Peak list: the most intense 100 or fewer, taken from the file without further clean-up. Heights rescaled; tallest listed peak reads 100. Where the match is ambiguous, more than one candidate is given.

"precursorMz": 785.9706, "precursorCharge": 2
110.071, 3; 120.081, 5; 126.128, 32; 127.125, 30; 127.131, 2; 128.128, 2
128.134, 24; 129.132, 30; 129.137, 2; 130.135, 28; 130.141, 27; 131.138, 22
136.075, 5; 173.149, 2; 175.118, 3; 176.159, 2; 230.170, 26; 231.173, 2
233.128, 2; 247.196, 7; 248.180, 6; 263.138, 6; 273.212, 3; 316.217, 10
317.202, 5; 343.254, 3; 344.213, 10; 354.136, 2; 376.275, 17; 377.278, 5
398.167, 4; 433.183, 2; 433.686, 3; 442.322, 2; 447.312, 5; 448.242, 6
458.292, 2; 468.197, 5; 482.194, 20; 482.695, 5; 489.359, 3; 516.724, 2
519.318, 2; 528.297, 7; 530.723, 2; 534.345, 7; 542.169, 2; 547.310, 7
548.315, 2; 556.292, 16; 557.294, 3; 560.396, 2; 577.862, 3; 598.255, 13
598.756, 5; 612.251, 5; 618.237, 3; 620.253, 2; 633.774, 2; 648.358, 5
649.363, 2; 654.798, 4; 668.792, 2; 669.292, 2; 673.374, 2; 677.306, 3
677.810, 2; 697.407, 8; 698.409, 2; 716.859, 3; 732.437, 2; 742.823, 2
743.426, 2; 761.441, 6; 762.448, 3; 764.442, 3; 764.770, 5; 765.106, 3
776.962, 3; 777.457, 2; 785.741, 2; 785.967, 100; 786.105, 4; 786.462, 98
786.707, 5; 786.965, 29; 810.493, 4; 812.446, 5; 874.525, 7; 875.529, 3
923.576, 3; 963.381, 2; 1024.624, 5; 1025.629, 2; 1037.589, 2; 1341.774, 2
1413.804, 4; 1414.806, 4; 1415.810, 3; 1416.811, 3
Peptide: [TMT6plex]-SMVTLLYSAK[TMT6plex]
How sure: 99%
Other candidates: none close
Elemental formula: C66[13C]8H125N13[15N]2O19S | Share of listed intensity explained: 70% | Cleavages seen: 9 of 9 | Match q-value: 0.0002 | Order taken from the database: none
Peak assignments: 126.128 = reporter | 127.125 = reporter | 127.131 = reporter | 128.128 = reporter | 128.134 = reporter | 129.132 = reporter | 129.137 = reporter | 130.135 = reporter | 130.141 = reporter | 131.138 = reporter | 136.075 = imm(Y) | 230.170 = tag ion | 231.173 = tag ion isotope | 317.202 = b(1) | 376.275 = y(1) | 377.278 = y(1) isotope | 447.312 = y(2) | 448.242 = b(2) | 519.318 = a(3) | 534.345 = y(3) | 547.310 = b(3) | 548.315 = b(3) isotope | 648.358 = b(4) | 649.363 = b(4) isotope | 697.407 = y(4) | 698.409 = y(4) isotope | 743.426 = b(5)-H2O | 761.441 = b(5) | 762.448 = b(5) isotope | 776.962 = precursor-H2O++ | 777.457 = precursor-H2O++ isotope | 785.967 = precursor++ | 786.462 = precursor++ isotope | 786.965 = precursor++ 2nd isotope | 810.493 = y(5) | 874.525 = b(6) | 875.529 = b(6) isotope | 923.576 = y(6) | 1024.624 = y(7) | 1025.629 = y(7) isotope | 1037.589 = b(7)

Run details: Biological source: Oceanidesulfovibrio marinus. The digestion used trypsin. Acquired on Q Exactive Plus with HCD.